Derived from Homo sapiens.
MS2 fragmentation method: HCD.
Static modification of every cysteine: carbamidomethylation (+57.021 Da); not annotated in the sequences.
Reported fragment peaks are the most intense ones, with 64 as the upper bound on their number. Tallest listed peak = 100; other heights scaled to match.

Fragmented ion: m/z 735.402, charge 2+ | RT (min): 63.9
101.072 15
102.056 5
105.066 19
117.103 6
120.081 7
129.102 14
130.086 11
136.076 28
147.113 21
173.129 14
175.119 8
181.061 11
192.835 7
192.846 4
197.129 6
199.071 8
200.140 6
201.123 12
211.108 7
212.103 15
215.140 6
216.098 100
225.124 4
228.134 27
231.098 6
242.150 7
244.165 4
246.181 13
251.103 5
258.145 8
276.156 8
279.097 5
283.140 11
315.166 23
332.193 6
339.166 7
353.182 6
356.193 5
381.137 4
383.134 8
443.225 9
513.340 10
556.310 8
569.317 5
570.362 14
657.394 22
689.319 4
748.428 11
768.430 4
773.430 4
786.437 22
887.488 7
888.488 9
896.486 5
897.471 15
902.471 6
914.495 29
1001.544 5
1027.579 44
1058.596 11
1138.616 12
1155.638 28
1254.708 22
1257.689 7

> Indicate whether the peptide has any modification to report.
No, none to report.

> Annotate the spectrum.
216.098 -> b2, 1027.579 -> y10, 914.495 -> y9, 1155.638 -> y11, 228.134 -> internal-QV, 315.166 -> b3, 786.437 -> y8, 1254.708 -> y12, 657.394 -> y7, 147.113 -> y1, 101.072 -> immonium Q, 897.471 -> y9-NH3, 212.103 -> internal-GPG, 570.362 -> y6, 129.102 -> y1-H2O, 246.181 -> y2, 1138.616 -> y11-NH3, 130.086 -> y1-NH3, 513.340 -> y5, 443.225 -> b4, 556.310 -> b5, 199.071 -> b2-NH3, 242.150 -> internal-QL, 200.140 -> internal-QV-CO, 356.193 -> internal-QVQ, 896.486 -> y9-H2O, 569.317 -> y11-H2O++, 102.056 -> immonium E, 768.430 -> y8-H2O

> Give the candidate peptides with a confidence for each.
SQVQLQESGPGLVK, 0.99

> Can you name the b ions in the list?
b2, b3, b4 and b5.

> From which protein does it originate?
Immunoglobulin heavy variable 4-4 (IGHV4-4, A0A075B6R2), residues 19 to 32 (not unique: other genes encoding it, 6).